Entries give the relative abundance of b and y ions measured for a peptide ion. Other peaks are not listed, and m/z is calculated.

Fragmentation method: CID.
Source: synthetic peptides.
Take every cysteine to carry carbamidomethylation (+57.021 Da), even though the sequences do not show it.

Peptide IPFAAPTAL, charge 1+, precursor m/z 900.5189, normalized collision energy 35
304.1867	1	y3
358.2125	4	b3
401.2395	62	y4
429.2496	9	b4
472.2766	51	y5
500.2867	92	b5
543.3137	6	y6
597.3395	4	b6
690.3821	4	y7
698.3872	17	b7
769.4243	100	b8
787.4349	22	y8

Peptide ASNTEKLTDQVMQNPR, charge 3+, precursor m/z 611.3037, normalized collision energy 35
175.1190	1	y1
257.6403	1	y4²⁺
272.1717	10	y2
273.1194	1	b3
316.1559	1	b6²⁺
323.1605	12	y5²⁺
372.6947	5	y6²⁺
372.6980	5	b7²⁺
374.1670	3	b4
386.2146	20	y3
423.2218	1	b8²⁺
436.7240	5	y7²⁺
480.7353	5	b9²⁺
494.2375	7	y8²⁺
503.2096	6	b5
514.2732	41	y4
544.7613	26	y9²⁺
544.7646	26	b10²⁺
594.2988	24	b11²⁺
601.3033	1	y10²⁺
631.3046	4	b6
645.3137	100	y5
659.8190	10	b12²⁺
665.3508	6	y11²⁺
723.8483	10	b13²⁺
729.8721	8	y12²⁺
744.3821	24	y6
744.3887	24	b7
780.3959	23	y13²⁺
780.8698	23	b14²⁺
829.3961	5	b15²⁺
837.4174	22	y14²⁺
845.4363	6	b8
872.4407	4	y7
880.9334	2	y15²⁺
960.4633	7	b9
987.4677	1	y8
1088.5153	10	y9
1088.5219	10	b10
1187.5902	8	b11
1201.5994	1	y10
1318.6307	1	b12

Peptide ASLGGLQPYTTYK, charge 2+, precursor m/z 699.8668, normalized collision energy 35
272.1605	1	b3
310.1761	5	y2
329.1819	3	b4
386.2034	3	b5
411.2238	10	y3
499.2875	11	b6
507.2687	1	y8²⁺
512.2715	9	y4
564.2902	4	y10²⁺
620.8323	32	y11²⁺
627.3461	39	b7
664.3483	6	y12²⁺
675.3348	3	y5
724.3988	1	b8
772.3876	100	y6
887.4622	6	b9
900.4462	53	y7
988.5098	8	b10
1013.5302	12	y8
1070.5516	17	y9
1089.5575	4	b11
1127.5731	23	y10
1240.6572	2	y11
1252.6208	6	b12
1327.6892	1	y12

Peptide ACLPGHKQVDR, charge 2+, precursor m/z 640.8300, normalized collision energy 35
232.0750	14	b2
290.1459	3	y2
323.1876	1	y5²⁺
345.1591	8	b3
382.6972	1	b7²⁺
389.2143	5	y3
391.7170	8	y6²⁺
420.2278	5	y7²⁺
442.2119	1	b4
468.7541	98	y8²⁺
499.2333	3	b5
517.2729	16	y4
525.2961	33	y9²⁺
605.3115	5	y10²⁺
636.2922	1	b6
645.3679	4	y5
764.3872	7	b7
782.4268	8	y6
839.4482	10	y7
892.4458	1	b8
936.5010	100	y8
991.5142	3	b9
1049.5851	7	y9
1106.5411	22	b10
1209.6157	1	y10

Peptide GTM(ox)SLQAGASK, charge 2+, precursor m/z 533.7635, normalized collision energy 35
159.0764	1	b2
217.1239	2	y5²⁺
234.1448	30	y2
281.1532	1	y6²⁺
305.1819	23	y3
306.1118	8	b3
362.2034	34	y4
381.2112	1	y8²⁺
393.1439	9	b4
433.2405	44	y5
454.7289	100	y9²⁺
505.2528	27	y10²⁺
506.2279	46	b5
561.2991	67	y6
634.2865	15	b6
674.3832	29	y7
705.3236	13	b7
761.4152	43	y8
762.3451	24	b8
833.3822	23	b9
908.4506	15	y9
920.4142	34	b10
1009.4983	1	y10

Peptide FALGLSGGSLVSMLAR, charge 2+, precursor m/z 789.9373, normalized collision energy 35
246.1561	4	y2
332.1969	3	b3
359.2401	7	y3
389.2183	12	b4
467.2629	1	y9²⁺
490.2806	12	y4
502.3024	20	b5
539.2897	1	y11²⁺
577.3126	49	y5
589.3344	11	b6
624.3425	5	y13²⁺
646.3559	6	b7
676.3810	31	y6
680.8845	47	y14²⁺
703.3774	6	b8
716.4030	3	y15²⁺
790.4094	1	b9
876.4971	17	y8
903.4935	9	b10
933.5186	24	y9
990.5401	59	y10
1002.5618	20	b11
1077.5721	100	y11
1089.5939	7	b12
1190.6561	10	y12
1220.6344	3	b13
1247.6776	23	y13
1333.7184	7	b14
1360.7617	2	y14
1404.7555	4	b15
1431.7988	1	y15

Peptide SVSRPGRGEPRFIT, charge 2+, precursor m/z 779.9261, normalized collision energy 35
233.1496	1	y2
274.1397	1	b3
370.7117	1	b7²⁺
380.2180	1	y3
399.2225	1	b8²⁺
410.2216	1	y7²⁺
430.2408	8	b4
463.7438	2	b9²⁺
488.2722	1	y8²⁺
512.2701	1	b10²⁺
527.2936	1	b5
536.3191	1	y4
565.3093	2	y10²⁺
584.3151	4	b6
590.3207	13	b11²⁺
633.3719	83	y5
643.3598	7	y11²⁺
663.8549	6	b12²⁺
686.8759	2	y12²⁺
720.3969	41	b13²⁺
736.4100	5	y13²⁺
740.4162	33	b7
762.4145	100	y6
797.4377	21	b8
819.4359	10	y7
926.4802	49	b9
975.5370	3	y8
1023.5330	1	b10
1032.5585	1	y9
1129.6113	9	y10
1179.6342	1	b11
1285.7124	1	y11
1326.7025	1	b12

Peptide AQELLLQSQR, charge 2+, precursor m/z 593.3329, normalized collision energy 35
175.1190	3	y1
200.1030	18	b2
303.1775	15	y2
316.1797	1	y5²⁺
329.1456	18	b3
390.2096	77	y3
429.2638	1	y7²⁺
442.2296	26	b4
493.7851	4	y8²⁺
518.2681	80	y4
555.3137	55	b5
557.8144	4	y9²⁺
631.3522	100	y5
668.3978	53	b6
744.4363	62	y6
796.4564	43	b7
857.5203	37	y7
883.4883	13	b8
986.5629	57	y8
1011.5469	10	b9
1114.6215	1	y9